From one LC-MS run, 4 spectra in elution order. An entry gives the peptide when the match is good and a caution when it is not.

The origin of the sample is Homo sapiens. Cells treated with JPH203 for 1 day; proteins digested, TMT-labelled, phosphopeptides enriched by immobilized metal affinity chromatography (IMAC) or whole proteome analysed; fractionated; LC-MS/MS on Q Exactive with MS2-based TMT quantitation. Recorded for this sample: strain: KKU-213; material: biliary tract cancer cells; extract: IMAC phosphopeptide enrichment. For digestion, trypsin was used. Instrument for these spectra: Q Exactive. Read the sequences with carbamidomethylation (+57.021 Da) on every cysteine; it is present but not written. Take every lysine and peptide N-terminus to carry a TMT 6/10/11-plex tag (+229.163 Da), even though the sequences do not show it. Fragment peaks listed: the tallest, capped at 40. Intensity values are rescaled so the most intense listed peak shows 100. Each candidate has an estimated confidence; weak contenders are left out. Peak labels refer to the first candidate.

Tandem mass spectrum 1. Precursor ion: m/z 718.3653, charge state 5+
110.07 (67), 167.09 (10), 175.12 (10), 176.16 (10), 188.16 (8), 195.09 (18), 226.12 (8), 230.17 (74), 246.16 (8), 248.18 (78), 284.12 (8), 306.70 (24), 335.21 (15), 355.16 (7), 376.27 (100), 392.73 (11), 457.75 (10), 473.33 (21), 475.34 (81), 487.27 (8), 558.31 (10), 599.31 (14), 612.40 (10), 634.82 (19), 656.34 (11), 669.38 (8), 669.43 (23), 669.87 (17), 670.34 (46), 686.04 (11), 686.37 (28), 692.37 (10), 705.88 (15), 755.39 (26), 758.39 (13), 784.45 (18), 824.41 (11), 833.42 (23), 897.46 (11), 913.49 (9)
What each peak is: 376.27 is y1, 475.34 is y2, 612.40 is y3, 306.70 is y3++, 669.43 is y4, 335.21 is y4++, 784.45 is y5, 392.73 is y5++, 913.49 is y6, 487.27 is b3, 558.31 is b4, 758.39 is b6, 457.75 is b7++, 599.31 is b10++, 634.82 is b11++, 670.34 is b12++, 755.39 is b14++, 897.46 is b7-NH3, 833.42 is b16-H3PO4++, 167.09 is internal-GH-CO, 195.09 is internal-GH, 284.12 is internal-PGE, 355.16 is internal-PGEA, 110.07 is imm(H), 230.17 is cleaved tag
Candidate: GEAAAERPGEAAVASS(+79.97)PSKANGQEN(+0.98)GHVK
Estimated confidence: fairly high, 90%
Other possibilities: -
Modifications: phosphorylation on S16 and deamidation on N25 | Chemical formula: C139[13C]12H247N41[15N]3O54P | Bond coverage: 14 of 28 | Species: Homo sapiens

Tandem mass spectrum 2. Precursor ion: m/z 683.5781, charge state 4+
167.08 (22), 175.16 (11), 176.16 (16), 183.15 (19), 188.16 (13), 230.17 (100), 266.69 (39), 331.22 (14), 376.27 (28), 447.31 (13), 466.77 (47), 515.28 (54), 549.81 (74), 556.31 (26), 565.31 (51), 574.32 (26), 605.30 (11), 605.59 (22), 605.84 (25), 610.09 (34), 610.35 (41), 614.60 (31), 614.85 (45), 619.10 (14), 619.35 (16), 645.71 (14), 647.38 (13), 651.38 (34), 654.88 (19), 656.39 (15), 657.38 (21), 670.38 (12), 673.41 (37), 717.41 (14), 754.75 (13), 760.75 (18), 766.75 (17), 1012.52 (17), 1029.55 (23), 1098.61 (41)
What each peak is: 376.27 is y1, 266.69 is y2++, 466.77 is y6++, 331.22 is b1, 717.41 is y4-NH3, 1098.61 is y8-H3PO4, 549.81 is y8-H3PO4++, 654.88 is y10-H3PO4++, 230.17 is cleaved tag
Candidate: TS(+79.97)SKESS(+79.97)PIPS(+79.97)PTSDRK
Estimated confidence: very low, 15%
Other possibilities: TSS(+79.97)KESS(+79.97)PIPS(+79.97)PTSDRK [very low, 10%]; TSSKES(+79.97)S(+79.97)PIPS(+79.97)PTSDRK [very low, 10%]

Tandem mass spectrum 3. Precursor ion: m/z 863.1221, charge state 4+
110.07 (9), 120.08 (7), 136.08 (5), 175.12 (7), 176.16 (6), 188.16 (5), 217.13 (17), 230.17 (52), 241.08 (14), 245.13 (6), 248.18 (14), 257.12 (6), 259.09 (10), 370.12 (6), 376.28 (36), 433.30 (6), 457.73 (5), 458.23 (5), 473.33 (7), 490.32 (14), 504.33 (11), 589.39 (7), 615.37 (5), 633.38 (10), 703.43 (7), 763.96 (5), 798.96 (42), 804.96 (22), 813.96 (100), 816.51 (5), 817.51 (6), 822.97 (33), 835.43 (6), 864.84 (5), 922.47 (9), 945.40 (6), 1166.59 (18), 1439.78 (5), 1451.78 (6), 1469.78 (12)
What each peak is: 376.28 is y1, 504.33 is y2, 633.38 is y3, 835.43 is y5, 922.47 is y6, 1166.59 is y8, 615.37 is y3-H2O, 864.84 is b13-H3PO4++, 120.08 is imm(F), 230.17 is cleaved tag
Candidate: RSS(+79.97)TS(+79.97)GDTEEEEEEEVVPFSSDEQK picked at isotope +1
Estimated confidence: very low, 10%
Other possibilities: RS(+79.97)STS(+79.97)GDTEEEEEEEVVPFSSDEQK picked at isotope +1 [very low, 10%]; RSSTS(+79.97)GDT(+79.97)EEEEEEEVVPFSSDEQK picked at isotope +1 [very low, 10%]; RSS(+79.97)TSGDT(+79.97)EEEEEEEVVPFSSDEQK picked at isotope +1 [very low, 10%]

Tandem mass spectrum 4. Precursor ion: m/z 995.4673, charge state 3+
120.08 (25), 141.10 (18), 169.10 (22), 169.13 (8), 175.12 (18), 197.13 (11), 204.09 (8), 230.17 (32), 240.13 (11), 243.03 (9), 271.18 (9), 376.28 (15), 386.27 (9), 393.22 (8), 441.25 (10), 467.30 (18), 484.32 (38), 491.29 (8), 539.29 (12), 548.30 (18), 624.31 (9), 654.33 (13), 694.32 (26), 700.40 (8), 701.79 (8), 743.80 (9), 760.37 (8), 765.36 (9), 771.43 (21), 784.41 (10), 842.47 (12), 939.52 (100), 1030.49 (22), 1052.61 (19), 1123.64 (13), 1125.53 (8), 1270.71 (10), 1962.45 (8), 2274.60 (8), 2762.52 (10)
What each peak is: 175.12 is y1, 484.32 is y4, 700.40 is y6, 771.43 is y7, 842.47 is y8, 939.52 is y9, 1052.61 is y10, 1123.64 is y11, 1270.71 is y12, 386.27 is b1, 271.18 is y2-NH3, 467.30 is y4-NH3, 701.79 is b10-H3PO4++, 141.10 is internal-PA-CO, 169.10 is internal-PA, 169.13 is internal-PV-CO, 197.13 is internal-PV, 240.13 is internal-PAA, 120.08 is imm(F), 230.17 is cleaved tag
Candidate: RRGS(+79.97)S(+79.97)GS(+79.97)VDETLFALPAASEPVIR
Estimated confidence: low, 40%
Other possibilities: -